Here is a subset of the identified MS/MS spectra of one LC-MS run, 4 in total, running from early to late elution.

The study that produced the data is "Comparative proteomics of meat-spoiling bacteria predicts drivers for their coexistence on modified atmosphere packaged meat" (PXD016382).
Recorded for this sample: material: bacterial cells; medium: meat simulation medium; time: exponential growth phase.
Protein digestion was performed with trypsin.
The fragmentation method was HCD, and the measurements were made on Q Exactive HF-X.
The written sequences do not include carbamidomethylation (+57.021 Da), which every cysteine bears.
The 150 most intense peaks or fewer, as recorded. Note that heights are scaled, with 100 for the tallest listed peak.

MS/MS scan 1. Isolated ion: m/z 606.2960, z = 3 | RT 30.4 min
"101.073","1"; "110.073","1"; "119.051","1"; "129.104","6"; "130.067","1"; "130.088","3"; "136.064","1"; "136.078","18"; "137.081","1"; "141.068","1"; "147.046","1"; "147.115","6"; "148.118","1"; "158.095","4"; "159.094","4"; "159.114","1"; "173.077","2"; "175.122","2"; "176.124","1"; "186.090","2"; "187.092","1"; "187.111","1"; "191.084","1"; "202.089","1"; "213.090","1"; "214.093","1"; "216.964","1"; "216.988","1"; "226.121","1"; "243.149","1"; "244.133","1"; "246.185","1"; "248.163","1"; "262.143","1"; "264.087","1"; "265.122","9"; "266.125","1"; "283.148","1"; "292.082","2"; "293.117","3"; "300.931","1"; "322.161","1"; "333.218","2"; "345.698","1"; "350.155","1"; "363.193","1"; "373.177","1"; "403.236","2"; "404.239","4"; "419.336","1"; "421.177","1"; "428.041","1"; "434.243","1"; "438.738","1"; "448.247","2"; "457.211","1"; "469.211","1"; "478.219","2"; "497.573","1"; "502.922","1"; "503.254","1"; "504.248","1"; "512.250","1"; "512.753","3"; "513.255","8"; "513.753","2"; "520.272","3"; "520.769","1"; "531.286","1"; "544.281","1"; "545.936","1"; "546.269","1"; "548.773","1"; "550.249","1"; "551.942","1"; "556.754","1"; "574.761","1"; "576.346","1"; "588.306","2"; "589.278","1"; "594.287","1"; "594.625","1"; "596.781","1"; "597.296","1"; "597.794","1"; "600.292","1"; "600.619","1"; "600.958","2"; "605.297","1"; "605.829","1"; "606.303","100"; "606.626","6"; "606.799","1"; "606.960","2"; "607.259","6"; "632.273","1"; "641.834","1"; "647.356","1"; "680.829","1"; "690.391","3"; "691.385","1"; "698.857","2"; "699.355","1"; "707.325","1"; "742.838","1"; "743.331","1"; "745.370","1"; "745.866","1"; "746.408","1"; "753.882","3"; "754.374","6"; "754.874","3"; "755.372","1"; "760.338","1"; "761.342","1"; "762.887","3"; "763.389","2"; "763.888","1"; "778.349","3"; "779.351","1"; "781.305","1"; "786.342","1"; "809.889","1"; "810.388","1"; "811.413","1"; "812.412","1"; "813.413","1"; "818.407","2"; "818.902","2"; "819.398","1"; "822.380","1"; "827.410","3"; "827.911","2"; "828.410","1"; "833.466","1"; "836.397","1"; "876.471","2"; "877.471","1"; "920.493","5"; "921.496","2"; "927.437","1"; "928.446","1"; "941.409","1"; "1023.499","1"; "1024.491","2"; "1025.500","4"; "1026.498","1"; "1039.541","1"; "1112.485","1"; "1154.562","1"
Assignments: 136.078 [imm Y] | 265.122 [a2] | 129.104 [y1-H2O] | 754.374 [y12-NH3 2+] | 147.115 [y1] | 159.094 [imm W] | 690.391 [y6] | 293.117 [b2] | 754.874 [y12-NH3 2+ M+1] | 130.088 [y1-NH3] | 520.272 [y8 2+] | 762.887 [y12 2+] | 827.410 [y13 2+] | 753.882 [y12-H2O 2+] | 778.349 [b6] | 333.218 [y3] | 818.407 [y13-H2O 2+] | 698.857 [y11 2+] | 763.389 [y12 2+ M+1] | 827.911 [y13 2+ M+1] | 818.902 [y13-H2O 2+ M+1] | 600.958 [parent-NH3 3+ M+1] | 448.247 [y4] | 876.471 [y7] | 101.073 [imm Q] | 600.619 [parent-NH3 3+] | 520.769 [y8 2+ M+1] | 576.346 [y5] | 941.409 [b7] | 699.355 [y11 2+ M+1] | 1039.541 [y8] | 819.398 [y13-H2O 2+ M+2] | 755.372 [y12-NH3 2+ M+2] | 137.081 [imm Y M+1] | 779.351 [b6 M+1] | 828.410 [y13 2+ M+2] | 742.838 [b11 2+] | 760.338 [b6-H2O] | 266.125 [a2 M+1] | 1154.562 [y9] | 438.738 [y7 2+] | 877.471 [y7 M+1] | 763.888 [y12 2+ M+2] | 244.133 [int KD] | 551.942 [y13 3+] | 187.111 [int SV] | 246.185 [y2] | 243.149 [int NK] | 159.114 [int SV-CO] | 641.834 [y10 2+] | 761.342 [b6-H2O M+1] | 322.161 [int YW-CO] | 345.698 [y6 2+] | 600.292 [parent-H2O 3+] | 350.155 [int YW] | 421.177 [b3] | 148.118 [y1 M+1]
What it could be:
1. YEQNKDYWNKDSVK | 99%
Backbone bonds with an ion: 13 of 13
Precursor neutral mass: 1815.866 Da
Residues whose order the peaks leave open: none

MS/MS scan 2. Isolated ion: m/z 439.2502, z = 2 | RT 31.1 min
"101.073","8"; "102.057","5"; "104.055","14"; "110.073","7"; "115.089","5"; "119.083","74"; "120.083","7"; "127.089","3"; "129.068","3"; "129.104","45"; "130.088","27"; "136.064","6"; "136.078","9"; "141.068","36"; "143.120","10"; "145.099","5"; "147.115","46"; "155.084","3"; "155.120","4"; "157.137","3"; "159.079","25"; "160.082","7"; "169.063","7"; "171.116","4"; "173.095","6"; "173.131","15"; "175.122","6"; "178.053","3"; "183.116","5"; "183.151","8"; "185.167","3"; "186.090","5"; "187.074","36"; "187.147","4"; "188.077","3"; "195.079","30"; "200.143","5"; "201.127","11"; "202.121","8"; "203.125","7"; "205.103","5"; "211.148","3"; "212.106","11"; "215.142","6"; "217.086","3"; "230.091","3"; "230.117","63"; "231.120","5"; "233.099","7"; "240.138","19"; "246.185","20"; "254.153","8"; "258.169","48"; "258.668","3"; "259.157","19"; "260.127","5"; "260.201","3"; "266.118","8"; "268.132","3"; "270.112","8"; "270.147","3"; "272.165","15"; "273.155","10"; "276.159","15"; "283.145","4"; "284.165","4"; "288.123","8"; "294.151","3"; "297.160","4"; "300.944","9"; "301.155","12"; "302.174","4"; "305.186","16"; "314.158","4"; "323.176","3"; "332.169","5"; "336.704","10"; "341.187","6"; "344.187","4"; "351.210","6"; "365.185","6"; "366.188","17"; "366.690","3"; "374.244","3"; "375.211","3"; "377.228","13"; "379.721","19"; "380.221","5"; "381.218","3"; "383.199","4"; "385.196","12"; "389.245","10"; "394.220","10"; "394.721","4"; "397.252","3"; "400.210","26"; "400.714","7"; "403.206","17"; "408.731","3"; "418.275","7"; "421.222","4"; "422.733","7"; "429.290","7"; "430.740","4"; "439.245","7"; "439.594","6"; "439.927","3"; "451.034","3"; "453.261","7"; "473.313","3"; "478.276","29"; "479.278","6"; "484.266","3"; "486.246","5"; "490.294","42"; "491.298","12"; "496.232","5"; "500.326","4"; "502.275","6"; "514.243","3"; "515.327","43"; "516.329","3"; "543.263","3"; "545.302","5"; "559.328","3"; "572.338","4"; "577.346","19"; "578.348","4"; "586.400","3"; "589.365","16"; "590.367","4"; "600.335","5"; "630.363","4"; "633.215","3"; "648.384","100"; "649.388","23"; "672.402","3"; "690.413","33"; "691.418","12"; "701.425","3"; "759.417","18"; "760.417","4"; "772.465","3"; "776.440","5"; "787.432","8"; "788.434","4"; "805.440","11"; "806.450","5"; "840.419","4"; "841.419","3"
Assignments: 648.384 [y6] | 230.117 [b2] | 147.115 [y1] | 129.104 [y1-H2O] | 478.276 [y4] | 130.088 [y1-NH3] | 649.388 [y6 M+1] | 246.185 [y2] | 379.721 [y7-H2O 2+] | 577.346 [y5] | 759.417 [y7-NH3] | 403.206 [int AVTM] | 272.165 [int AVT] | 104.055 [imm M] | 377.228 [y3] | 301.155 [b3] | 212.106 [b2-H2O] | 101.073 [imm Q] | 254.153 [int AVT-H2O] | 202.121 [a2] | 479.278 [y4 M+1] | 776.440 [y7] | 231.120 [b2 M+1] | 332.169 [int VTM] | 380.221 [y7-H2O 2+ M+1] | 383.199 [b4-NH3] | 430.740 [parent-NH3 2+] | 283.145 [b3-H2O] | 578.348 [y5 M+1] | 760.417 [y7-NH3 M+1] | 314.158 [int VTM-H2O]
What it could be:
1. TQAVTMVK | 99%
Backbone bonds with an ion: 7 of 7
Protein's organism: Brochothrix thermosphacta
Precursor neutral mass: 876.486 Da
Residues whose order the peaks leave open: none

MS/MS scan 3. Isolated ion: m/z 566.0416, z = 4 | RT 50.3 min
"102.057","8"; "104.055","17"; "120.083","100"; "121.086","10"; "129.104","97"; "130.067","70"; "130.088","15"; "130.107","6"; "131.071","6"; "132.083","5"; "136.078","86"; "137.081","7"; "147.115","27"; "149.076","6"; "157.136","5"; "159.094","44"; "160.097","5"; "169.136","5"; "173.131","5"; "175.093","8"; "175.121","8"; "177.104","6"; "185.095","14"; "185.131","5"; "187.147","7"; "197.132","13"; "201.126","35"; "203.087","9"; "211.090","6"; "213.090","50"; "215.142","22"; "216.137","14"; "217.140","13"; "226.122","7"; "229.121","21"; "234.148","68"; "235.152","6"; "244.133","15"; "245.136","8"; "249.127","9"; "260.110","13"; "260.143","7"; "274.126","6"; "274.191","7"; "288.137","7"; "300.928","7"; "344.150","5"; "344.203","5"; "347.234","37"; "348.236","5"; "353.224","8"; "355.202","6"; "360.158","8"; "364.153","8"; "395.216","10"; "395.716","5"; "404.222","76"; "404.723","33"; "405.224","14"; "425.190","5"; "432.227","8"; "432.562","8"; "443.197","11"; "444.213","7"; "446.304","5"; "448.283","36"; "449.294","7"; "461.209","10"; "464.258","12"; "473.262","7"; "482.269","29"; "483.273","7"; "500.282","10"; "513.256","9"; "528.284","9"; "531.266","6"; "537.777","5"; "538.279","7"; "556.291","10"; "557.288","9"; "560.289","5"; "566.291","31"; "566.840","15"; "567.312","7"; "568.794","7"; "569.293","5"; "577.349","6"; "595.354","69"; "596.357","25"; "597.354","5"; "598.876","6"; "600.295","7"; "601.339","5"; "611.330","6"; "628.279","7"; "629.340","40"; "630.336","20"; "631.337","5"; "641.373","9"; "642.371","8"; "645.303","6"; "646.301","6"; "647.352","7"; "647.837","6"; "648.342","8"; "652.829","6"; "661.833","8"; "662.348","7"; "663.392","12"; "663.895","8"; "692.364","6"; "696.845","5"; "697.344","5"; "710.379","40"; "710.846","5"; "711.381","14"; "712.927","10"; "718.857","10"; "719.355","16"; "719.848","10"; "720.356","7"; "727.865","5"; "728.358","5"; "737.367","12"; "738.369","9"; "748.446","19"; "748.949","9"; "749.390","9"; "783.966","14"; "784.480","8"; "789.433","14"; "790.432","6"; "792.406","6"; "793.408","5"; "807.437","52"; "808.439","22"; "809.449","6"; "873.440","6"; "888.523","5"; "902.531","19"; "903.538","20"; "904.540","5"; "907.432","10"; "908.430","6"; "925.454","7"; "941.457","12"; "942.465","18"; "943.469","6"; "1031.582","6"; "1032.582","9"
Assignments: 120.083 [imm F] | 129.104 [y1-H2O] | 136.078 [imm Y] | 404.222 [y7 2+] | 595.354 [y5] | 234.148 [y2] | 807.437 [y7] | 213.090 [int PD] | 159.094 [imm W] | 710.379 [y6] | 629.340 [b5-H2O] | 347.234 [y3] | 448.283 [y4] | 201.126 [int IS] | 404.723 [y7 2+ M+1] | 482.269 [b4-H2O] | 147.115 [y1] | 596.357 [y5 M+1] | 215.142 [a2] | 808.439 [y7 M+1] | 719.355 [b11-NH3 2+] | 244.133 [int DK] | 130.088 [y1-NH3] | 216.137 [y2-H2O] | 711.381 [y6 M+1] | 405.224 [y7 2+ M+2] | 185.095 [int PD-CO] | 395.216 [y7-H2O 2+] | 121.086 [imm F M+1] | 718.857 [b11-H2O 2+] | 500.282 [b4] | 907.432 [b14 2+] | 461.209 [int PDFT] | 249.127 [int FT] | 102.057 [a1] | 364.153 [int DFT] | 353.224 [b3-H2O] | 360.158 [int PDF] | 661.833 [b10-H2O 2+] | 288.137 [int TW] | 483.273 [b4-H2O M+1] | 137.081 [imm Y M+1] | 260.143 [int TW-CO] | 568.794 [b9-H2O 2+] | 647.352 [b5] | 792.406 [b6-H2O] | 130.107 [y1-H2O M+1] | 531.266 [int DKTW] | 235.152 [y2 M+1] | 809.449 [y7 M+2] | 395.716 [y7-H2O 2+ M+1] | 160.097 [imm W M+1] | 348.236 [y3 M+1] | 173.131 [int IS-CO] | 793.408 [b6-H2O M+1] | 569.293 [b9-H2O 2+ M+1] | 727.865 [b11 2+]
What it could be:
1. ELKEFYDKTWNPDFTISK | 90%
Backbone bonds with an ion: 9 of 17
Protein's organism: Brochothrix thermosphacta
Precursor neutral mass: 2260.137 Da
Residues whose order the peaks leave open: E1-E4, Y6-N11
Likely co-fragmented peptide: VEDDLIVLSK, 2+, precursor 565.83. Ions: 229.121 [b2] | 344.150 [b3] | 446.304 [y4] | 902.531 [y8] | 1031.582 [y9]

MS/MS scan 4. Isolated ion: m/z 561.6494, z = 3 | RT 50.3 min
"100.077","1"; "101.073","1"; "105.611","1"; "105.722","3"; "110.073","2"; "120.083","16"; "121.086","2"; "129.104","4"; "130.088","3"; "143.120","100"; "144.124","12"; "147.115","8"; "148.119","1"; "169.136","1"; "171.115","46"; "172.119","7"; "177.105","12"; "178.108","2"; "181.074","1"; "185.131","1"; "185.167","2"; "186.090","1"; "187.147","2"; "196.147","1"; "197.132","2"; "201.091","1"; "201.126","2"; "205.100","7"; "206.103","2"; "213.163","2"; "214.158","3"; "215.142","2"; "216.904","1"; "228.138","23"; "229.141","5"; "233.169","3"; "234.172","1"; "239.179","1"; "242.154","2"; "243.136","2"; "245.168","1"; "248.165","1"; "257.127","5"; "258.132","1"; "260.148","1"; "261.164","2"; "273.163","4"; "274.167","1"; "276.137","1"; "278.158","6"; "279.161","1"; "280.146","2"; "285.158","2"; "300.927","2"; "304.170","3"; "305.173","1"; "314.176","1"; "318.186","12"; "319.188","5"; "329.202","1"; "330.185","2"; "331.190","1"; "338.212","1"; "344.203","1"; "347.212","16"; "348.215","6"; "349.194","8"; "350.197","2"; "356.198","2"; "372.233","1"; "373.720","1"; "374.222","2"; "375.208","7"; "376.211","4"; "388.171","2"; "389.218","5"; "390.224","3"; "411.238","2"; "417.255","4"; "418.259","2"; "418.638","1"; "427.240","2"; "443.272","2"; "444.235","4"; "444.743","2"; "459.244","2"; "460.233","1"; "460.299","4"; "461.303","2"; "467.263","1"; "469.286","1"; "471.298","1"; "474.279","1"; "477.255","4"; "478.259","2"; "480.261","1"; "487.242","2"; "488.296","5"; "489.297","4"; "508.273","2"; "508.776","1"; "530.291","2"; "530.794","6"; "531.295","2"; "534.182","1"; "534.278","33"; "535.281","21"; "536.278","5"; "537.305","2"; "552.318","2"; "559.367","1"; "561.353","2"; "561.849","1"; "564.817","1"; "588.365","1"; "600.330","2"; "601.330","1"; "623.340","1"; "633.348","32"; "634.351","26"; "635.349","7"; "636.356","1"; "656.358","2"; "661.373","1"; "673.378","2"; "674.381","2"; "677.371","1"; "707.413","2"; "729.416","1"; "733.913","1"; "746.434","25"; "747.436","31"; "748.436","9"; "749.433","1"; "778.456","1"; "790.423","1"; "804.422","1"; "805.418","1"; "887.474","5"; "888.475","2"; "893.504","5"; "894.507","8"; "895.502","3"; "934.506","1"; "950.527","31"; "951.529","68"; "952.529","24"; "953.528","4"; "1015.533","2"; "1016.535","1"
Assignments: 147.115 [y1] | 887.474 [y7] | 893.504 [b9] | 129.104 [y1-H2O] | 444.235 [y7 2+] | 130.088 [y1-NH3] | 214.158 [a2] | 888.475 [y7 M+1] | 242.154 [b2] | 1015.533 [y9] | 707.413 [b7-H2O] | 508.273 [y9 2+] | 411.238 [y3] | 537.305 [b5-H2O] | 110.073 [imm H] | 600.330 [y11 2+] | 564.817 [y10 2+] | 467.263 [b4-NH3] | 338.212 [b3-NH3] | 101.073 [a1] | 790.423 [y6] | 661.373 [y5] | 248.165 [y2] | 1016.535 [y9 M+1] | 508.776 [y9 2+ M+1] | 778.456 [b8-H2O] | 148.119 [y1 M+1]
What it could be:
1. QLLEALGAPEHLYTK | 90%
Backbone bonds with an ion: 10 of 14
Protein's organism: Brochothrix thermosphacta
Precursor neutral mass: 1681.926 Da
Residues whose order the peaks leave open: Q1-L2, L3-E4, G7-A8, H11-L12
Likely co-fragmented peptide: AVGFLVGQAMK, 2+, precursor 560.82. Ions: 171.115 [b2] | 228.138 [b3] | 278.158 [y2] | 349.194 [y3] | 375.208 [b4] | 477.255 [y4] | 488.296 [b5] | 534.278 [y5] | 633.348 [y6] | 746.434 [y7] | 950.527 [y9]